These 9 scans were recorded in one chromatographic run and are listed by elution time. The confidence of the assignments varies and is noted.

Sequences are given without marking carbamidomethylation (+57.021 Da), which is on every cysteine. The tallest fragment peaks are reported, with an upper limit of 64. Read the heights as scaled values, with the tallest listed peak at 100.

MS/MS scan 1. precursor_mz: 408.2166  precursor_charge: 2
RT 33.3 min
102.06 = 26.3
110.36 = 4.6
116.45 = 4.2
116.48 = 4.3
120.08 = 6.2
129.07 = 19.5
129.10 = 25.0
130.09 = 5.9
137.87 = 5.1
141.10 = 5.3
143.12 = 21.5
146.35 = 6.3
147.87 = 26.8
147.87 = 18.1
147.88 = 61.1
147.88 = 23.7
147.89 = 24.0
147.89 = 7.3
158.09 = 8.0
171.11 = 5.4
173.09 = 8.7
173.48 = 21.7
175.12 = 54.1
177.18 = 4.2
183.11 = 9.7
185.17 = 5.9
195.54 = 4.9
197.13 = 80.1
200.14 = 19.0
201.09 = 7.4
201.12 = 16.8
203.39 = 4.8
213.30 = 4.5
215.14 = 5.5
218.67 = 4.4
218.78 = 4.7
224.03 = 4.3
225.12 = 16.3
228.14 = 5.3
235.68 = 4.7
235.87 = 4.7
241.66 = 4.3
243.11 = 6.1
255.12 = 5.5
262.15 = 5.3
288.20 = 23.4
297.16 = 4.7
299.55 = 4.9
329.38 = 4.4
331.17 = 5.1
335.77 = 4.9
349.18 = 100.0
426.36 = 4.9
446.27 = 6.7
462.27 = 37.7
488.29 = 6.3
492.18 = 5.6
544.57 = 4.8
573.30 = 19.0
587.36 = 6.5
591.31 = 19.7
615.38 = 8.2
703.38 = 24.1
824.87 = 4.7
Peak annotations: y1 (175.12), y2 (262.15), y3 (349.18), y4 (462.27), y5 (591.31), b2 (225.12), y1-NH3 (158.09), y3-H2O (331.17), y5-H2O (573.30), a2 (197.13), Imm-E (102.06)
Peptide: (pyro)-QIEISSR (90%)
Mass error: +0.2 ppm | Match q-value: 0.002 | Measured neutral mass: 814.419 Da

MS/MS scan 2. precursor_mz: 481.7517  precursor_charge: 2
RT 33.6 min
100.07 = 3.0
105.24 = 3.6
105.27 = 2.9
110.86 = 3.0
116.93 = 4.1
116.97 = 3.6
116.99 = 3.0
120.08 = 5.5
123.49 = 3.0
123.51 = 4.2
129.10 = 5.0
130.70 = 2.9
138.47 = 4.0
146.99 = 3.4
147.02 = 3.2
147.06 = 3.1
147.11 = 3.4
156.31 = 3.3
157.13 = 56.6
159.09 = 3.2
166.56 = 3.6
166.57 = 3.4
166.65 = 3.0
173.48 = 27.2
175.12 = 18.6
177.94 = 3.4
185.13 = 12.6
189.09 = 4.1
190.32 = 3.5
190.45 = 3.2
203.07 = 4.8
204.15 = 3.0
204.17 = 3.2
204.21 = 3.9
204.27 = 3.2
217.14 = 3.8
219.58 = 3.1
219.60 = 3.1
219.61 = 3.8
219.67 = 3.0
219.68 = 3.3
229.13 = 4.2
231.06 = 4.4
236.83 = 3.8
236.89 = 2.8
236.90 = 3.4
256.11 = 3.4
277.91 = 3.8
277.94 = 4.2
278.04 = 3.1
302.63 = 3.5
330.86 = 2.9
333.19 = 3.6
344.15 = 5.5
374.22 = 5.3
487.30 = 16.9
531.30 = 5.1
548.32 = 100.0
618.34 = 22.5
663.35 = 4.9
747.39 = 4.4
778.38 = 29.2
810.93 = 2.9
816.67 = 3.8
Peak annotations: y1 (175.12), y4 (548.32), y5 (663.35), y6 (778.38), b2 (185.13), y4-NH3 (531.30), a2 (157.13), internal DD-CO (203.07), internal DD (231.06), internal IDD (344.15)
Peptide: AIDDPYIR (60%); or another sequence or form (40%)
Measured neutral mass: 961.489 Da

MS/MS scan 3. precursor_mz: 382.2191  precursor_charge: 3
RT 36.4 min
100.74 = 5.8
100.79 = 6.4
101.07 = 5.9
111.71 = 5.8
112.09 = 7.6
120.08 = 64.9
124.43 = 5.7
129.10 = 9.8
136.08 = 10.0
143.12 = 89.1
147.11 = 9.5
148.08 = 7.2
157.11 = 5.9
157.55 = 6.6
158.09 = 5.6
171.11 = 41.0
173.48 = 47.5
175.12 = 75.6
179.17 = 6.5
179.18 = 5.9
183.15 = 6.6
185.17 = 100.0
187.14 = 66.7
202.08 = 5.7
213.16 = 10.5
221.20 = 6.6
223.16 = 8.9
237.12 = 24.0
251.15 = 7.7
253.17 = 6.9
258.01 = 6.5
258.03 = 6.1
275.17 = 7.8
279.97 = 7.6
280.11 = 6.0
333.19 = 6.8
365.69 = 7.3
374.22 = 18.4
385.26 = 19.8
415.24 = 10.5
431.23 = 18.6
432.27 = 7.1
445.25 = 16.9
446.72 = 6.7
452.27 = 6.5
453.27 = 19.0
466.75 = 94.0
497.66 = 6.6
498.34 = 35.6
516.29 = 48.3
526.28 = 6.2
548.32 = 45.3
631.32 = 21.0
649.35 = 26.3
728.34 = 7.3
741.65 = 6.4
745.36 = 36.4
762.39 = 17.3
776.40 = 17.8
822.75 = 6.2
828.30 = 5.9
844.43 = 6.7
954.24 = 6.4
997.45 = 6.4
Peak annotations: y1 (175.12), y3 (432.27), y6 (762.39), y7 2+ (431.23), y8 2+ (466.75), y9 2+ (516.29), b2 (213.16), y1-H2O (157.11), y1-NH3 (158.09), y3-NH3 (415.24), y5-NH3 (631.32), y6-NH3 (745.36), y7-NH3 (844.43), a2 (185.17), Imm-R-NH3 (112.09)
Peptide: IVAVNSETRR (98%)
Mass error: -0.5 ppm | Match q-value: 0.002 | Measured neutral mass: 1143.635 Da

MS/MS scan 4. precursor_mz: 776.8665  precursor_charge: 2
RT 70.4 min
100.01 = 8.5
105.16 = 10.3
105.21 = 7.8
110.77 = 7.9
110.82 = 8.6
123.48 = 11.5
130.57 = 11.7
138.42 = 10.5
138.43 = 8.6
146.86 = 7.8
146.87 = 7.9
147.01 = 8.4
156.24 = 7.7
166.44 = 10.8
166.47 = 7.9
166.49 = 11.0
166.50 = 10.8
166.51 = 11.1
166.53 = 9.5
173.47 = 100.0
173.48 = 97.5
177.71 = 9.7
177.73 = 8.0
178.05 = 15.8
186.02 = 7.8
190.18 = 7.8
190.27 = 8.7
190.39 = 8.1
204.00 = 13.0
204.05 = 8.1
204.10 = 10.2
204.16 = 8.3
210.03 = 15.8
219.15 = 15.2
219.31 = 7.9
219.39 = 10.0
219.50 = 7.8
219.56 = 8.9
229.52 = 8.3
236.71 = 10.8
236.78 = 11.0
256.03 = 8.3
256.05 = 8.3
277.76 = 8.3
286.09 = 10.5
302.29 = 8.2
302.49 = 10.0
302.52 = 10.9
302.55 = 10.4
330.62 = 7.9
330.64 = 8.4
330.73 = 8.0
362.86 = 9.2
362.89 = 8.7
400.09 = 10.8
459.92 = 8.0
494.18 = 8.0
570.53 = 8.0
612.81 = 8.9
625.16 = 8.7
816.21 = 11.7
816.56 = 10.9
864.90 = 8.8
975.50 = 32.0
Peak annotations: none made
Peptide: not identified
Measured neutral mass: 1551.718 Da

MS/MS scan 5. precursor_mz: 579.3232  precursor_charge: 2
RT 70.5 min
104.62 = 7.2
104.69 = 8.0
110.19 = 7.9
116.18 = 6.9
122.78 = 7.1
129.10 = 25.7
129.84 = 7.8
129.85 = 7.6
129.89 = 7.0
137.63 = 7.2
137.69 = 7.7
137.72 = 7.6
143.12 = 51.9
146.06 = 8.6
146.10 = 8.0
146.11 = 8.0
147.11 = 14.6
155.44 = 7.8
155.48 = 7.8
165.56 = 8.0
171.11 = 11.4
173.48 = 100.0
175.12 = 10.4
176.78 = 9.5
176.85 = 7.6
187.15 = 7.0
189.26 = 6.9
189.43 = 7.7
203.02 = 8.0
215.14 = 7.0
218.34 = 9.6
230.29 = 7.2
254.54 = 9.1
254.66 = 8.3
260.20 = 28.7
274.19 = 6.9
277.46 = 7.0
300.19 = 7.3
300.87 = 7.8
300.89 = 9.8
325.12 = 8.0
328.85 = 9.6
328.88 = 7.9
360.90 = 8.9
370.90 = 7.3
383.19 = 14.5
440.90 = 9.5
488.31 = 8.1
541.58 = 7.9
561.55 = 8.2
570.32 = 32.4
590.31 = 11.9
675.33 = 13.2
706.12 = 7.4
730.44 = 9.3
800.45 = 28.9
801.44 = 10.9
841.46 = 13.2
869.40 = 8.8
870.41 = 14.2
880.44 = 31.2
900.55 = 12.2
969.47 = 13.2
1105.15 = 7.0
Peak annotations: y1 (147.11), y2 (260.20), y4 (488.31), y6 (730.44), y8 (900.55), y1-H2O (129.10), b8-H2O (880.44), p-H2O 2+ (570.32)
Peptide: QEGLEILDIK (85%); or another sequence or form (15%)
Mass error: -1.8 ppm | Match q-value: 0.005 | Measured neutral mass: 1156.632 Da

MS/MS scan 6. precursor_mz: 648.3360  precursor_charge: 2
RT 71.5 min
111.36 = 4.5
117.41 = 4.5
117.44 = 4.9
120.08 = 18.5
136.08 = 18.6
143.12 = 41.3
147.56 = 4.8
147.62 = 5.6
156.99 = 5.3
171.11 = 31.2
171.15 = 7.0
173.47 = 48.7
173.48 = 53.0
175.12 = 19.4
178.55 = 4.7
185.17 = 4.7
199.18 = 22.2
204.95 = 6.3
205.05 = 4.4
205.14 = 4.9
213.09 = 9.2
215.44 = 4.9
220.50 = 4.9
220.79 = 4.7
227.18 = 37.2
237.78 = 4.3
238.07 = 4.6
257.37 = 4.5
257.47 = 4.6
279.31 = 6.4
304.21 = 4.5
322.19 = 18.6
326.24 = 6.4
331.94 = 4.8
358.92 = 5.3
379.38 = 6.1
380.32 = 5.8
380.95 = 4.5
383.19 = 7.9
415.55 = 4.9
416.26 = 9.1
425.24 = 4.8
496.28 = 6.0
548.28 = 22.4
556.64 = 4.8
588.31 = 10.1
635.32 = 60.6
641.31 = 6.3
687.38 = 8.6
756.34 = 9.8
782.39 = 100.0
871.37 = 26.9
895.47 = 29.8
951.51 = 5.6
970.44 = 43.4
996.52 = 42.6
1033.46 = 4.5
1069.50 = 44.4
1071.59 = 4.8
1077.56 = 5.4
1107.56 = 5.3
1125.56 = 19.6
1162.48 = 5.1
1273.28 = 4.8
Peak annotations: y1 (175.12), y2 (322.19), y4 (548.28), y5 (635.32), y6 (782.39), y7 (895.47), y8 (996.52), y9 (1125.56), b2 (171.11), b4-H2O (383.19), b5-H2O (496.28), a2 (143.12), Imm-F (120.08)
Peptide: AVETLFSPEFR (99%)
Mass error: +1.3 ppm | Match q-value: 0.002 | Measured neutral mass: 1294.657 Da

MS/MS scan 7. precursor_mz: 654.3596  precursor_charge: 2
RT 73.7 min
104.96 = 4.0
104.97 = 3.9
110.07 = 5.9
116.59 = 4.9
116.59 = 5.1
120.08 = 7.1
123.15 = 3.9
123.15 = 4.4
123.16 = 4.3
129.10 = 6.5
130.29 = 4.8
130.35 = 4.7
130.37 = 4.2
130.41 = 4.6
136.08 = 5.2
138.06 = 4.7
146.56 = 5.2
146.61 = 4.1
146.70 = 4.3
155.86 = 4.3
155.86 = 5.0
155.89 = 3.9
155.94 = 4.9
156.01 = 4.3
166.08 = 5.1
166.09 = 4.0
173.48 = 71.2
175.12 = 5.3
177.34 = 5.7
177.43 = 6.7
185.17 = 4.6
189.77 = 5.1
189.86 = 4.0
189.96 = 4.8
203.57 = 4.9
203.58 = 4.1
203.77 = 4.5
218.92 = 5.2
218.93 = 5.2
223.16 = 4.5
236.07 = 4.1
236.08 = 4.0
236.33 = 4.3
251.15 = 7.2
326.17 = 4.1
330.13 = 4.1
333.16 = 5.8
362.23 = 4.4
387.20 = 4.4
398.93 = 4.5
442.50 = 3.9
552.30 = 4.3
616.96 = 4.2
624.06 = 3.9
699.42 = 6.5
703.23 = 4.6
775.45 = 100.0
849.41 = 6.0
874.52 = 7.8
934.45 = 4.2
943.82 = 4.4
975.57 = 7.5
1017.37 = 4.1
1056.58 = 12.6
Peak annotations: y1 (175.12), y7 (775.45), y8 (874.52), y9 (975.57), b3 (333.16), Imm-F (120.08), Imm-Y (136.08)
Peptide: FGQTVPLYIGGR (35%); or another sequence or form (65%)
Measured neutral mass: 1306.705 Da

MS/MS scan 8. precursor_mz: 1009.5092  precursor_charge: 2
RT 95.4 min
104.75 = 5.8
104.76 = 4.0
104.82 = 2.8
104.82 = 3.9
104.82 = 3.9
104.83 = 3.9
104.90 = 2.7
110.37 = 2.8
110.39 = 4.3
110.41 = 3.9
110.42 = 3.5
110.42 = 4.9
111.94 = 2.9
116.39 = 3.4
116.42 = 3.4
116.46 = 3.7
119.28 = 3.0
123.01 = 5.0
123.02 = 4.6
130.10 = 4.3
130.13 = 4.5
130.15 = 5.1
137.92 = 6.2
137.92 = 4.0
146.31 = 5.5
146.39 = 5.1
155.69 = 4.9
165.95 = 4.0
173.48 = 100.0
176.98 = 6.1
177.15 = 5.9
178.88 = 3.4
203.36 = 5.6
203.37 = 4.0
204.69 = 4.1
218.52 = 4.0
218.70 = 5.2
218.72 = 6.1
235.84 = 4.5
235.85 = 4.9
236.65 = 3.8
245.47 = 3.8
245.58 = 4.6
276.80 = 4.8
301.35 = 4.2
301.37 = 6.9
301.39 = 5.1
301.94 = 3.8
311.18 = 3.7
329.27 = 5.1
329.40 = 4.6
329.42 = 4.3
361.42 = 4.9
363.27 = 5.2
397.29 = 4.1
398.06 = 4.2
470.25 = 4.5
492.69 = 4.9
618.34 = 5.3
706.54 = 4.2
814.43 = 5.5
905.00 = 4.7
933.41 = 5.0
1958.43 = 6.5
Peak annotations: none made
Peptide: no confident match
Measured neutral mass: 2017.004 Da

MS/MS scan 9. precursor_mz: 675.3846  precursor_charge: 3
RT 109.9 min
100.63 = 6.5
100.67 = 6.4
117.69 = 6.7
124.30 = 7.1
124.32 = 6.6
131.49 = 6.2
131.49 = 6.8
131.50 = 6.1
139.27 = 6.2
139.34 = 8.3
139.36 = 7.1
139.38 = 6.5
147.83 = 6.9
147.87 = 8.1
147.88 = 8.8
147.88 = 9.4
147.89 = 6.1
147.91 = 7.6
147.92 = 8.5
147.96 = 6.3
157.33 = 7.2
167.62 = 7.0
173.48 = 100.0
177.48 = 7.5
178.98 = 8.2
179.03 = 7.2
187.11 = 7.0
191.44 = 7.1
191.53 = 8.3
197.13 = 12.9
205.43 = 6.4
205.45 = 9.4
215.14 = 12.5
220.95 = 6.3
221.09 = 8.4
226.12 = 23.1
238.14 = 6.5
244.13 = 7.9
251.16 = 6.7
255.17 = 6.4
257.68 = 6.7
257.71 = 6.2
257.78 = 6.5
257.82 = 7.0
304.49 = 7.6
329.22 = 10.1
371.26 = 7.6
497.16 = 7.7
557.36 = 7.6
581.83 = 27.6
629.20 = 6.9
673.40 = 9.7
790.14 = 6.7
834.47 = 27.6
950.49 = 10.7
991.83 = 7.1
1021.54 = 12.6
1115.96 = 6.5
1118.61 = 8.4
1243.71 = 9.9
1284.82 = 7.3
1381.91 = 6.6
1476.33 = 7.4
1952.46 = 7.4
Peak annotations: none made
Peptide: no confident match
Measured neutral mass: 2023.132 Da

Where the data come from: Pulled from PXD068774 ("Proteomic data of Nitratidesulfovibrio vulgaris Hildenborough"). Source species: Nitratidesulfovibrio vulgaris str. Hildenborough. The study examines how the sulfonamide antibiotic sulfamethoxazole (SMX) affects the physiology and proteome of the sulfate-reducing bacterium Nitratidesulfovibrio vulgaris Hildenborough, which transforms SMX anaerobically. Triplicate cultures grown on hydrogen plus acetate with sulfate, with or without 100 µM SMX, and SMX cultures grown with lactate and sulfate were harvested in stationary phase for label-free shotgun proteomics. Experimental condition: strain: Hildenborough DSM 644; material: whole cell pellet; treatment: no sulfamethoxazole; dose: 0 µM; medium: hydrogen, acetate, sulfate; time: day 31, late stationary phase; extract: tryptic digest of crude extract. Enzyme used for proteolysis: trypsin. Instrument = Orbitrap Fusion; fragmentation = HCD.